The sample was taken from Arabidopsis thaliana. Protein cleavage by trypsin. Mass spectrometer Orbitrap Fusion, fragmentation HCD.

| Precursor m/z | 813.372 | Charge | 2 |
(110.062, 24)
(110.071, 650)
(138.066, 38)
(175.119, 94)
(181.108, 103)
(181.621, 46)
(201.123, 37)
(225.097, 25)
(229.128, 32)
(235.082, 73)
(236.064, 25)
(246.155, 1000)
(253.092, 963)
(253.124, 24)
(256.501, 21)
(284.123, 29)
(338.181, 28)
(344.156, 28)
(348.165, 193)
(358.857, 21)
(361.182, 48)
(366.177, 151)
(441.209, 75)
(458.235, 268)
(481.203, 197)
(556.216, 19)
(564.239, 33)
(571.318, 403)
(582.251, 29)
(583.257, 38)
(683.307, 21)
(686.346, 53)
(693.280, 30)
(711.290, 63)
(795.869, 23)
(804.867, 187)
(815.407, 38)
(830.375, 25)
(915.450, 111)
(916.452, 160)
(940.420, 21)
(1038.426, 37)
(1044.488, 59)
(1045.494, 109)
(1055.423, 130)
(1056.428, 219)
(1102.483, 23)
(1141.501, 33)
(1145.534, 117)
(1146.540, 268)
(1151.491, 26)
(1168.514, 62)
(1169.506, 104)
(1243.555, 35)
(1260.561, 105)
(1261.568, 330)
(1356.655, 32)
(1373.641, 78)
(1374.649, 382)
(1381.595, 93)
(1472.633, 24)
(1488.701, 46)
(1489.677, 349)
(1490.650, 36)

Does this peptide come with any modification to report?
Nope.

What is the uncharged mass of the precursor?
Taking the proton mass 1.00728 off the m/z and then multiplying by 2 gives 1624.729 Da.

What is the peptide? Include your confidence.
- HDIDTETQDIPDAR (99%)

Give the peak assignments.
175.12 -> y1; 246.16 -> y2; 361.18 -> y3; 458.24 -> y4; 571.32 -> y5; 686.35 -> y6; 915.45 -> y8; 1044.49 -> y9; 1145.53 -> y10; 1260.56 -> y11; 1373.64 -> y12; 253.09 -> b2; 366.18 -> b3; 481.20 -> b4; 582.25 -> b5; 711.29 -> b6; 1055.42 -> b9; 1168.51 -> b10; 229.13 -> y2-NH3; 344.16 -> y3-NH3; 441.21 -> y4-NH3; 235.08 -> b2-H2O; 348.17 -> b3-H2O; 564.24 -> b5-H2O; 693.28 -> b6-H2O; 1151.49 -> b10-NH3; 225.10 -> a2; 338.18 -> a3; 804.87 -> prec-NH3 2+; 284.12 -> internal-PDA; 110.07 -> Imm-H

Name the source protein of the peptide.
Probable ATP synthase 24 kDa subunit, mitochondrial (At2g21870, Q9SJ12), residues 105 to 118; the same sequence is also encoded elsewhere (other genes: 3).

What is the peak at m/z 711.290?
At m/z 711.290 the ion is b6, which denotes the first 6 residues (HDIDTE), charge 1+.